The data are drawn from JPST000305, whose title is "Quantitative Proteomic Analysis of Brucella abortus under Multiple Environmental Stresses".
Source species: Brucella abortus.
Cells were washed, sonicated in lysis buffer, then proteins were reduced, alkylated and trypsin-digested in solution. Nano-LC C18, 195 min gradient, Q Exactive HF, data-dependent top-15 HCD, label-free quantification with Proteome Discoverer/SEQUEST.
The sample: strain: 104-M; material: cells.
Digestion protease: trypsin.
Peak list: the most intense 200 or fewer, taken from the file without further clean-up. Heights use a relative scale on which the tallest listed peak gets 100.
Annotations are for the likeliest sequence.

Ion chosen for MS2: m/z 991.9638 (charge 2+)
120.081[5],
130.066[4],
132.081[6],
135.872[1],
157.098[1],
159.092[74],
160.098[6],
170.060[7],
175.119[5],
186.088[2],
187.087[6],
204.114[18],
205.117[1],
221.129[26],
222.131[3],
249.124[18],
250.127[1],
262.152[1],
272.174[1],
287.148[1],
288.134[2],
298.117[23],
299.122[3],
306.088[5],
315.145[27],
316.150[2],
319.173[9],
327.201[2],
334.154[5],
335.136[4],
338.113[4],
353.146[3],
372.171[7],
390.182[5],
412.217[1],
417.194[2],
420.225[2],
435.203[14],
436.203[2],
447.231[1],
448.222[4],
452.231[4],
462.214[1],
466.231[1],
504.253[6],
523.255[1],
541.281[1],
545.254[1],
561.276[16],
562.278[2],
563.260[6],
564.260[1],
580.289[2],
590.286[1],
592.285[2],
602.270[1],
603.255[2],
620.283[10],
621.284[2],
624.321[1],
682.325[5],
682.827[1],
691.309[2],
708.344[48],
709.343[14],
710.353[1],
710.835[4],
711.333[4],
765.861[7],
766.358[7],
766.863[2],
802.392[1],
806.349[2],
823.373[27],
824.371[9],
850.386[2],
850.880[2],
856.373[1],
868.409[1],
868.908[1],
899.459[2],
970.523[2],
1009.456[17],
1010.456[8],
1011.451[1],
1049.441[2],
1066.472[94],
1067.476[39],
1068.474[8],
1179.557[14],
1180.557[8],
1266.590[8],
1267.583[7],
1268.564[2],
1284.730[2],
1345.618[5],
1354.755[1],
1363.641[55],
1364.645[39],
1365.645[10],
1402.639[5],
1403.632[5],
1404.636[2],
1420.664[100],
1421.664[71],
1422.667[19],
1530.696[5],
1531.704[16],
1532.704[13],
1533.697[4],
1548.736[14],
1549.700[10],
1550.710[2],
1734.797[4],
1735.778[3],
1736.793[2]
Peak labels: 175.119 -> y1; 262.152 -> y2; 319.173 -> y3; 447.231 -> y4; 504.253 -> y5; 561.276 -> y6; 708.344 -> y7; 823.373 -> y8; 1009.456 -> y9; 1066.472 -> y10; 1179.557 -> y11; 590.286 -> y11++; 1266.590 -> y12; 1363.641 -> y13; 682.325 -> y13++; 1420.664 -> y14; 710.835 -> y14++; 1734.797 -> y16; 249.124 -> b2; 435.203 -> b3; 563.260 -> b4; 620.283 -> b5; 806.349 -> y8-NH3; 1049.441 -> y10-NH3; 1403.632 -> y14-NH3; 1531.704 -> y15-NH3; 765.861 -> y15-H2O++; 417.194 -> b3-H2O; 545.254 -> b4-H2O; 602.270 -> b5-H2O; 603.255 -> b5-NH3; 221.129 -> a2; 592.285 -> a5; 186.088 -> int QG; 315.145 -> int WQ; 334.154 -> int FW; 462.214 -> int FWQ; 541.281 -> int PSLGW; 120.081 -> imm. F; 159.092 -> imm. W; 222.131 -> a2 13C; 250.127 -> b2 13C; 316.150 -> int WQ 13C; 436.203 -> b3 13C; 562.278 -> y6 13C; 564.260 -> b4 13C; 621.284 -> b5 13C; 682.827 -> y13++ 13C; 709.343 -> y7 13C; 711.333 -> y14++ 13C; 766.358 -> y15-H2O++ 13C; 766.863 -> y15-H2O++ 13C2; 824.371 -> y8 13C; 1010.456 -> y9 13C; 1067.476 -> y10 13C; 1068.474 -> y10 13C2; 1180.557 -> y11 13C; 1267.583 -> y12 13C; 1364.645 -> y13 13C; 1365.645 -> y13 13C2; 1404.636 -> y14-NH3 13C; 1421.664 -> y14 13C; 1422.667 -> y14 13C2; 1532.704 -> y15-NH3 13C; 1533.697 -> y15-NH3 13C2
Leading candidate: TFWQGPSLGWDFGGQGSR (0.99)
Mods: none; Elemental formula: C91H123N25O26; Calculated mass: 1981.9071 Da; Share of listed intensity explained: 83%; Protein: DUF1134 domain-containing protein (BruAb1_1583, Q57BS6); Protein positions: 109-126; Species: Brucella abortus; Residues the ladder does not order: T1-F2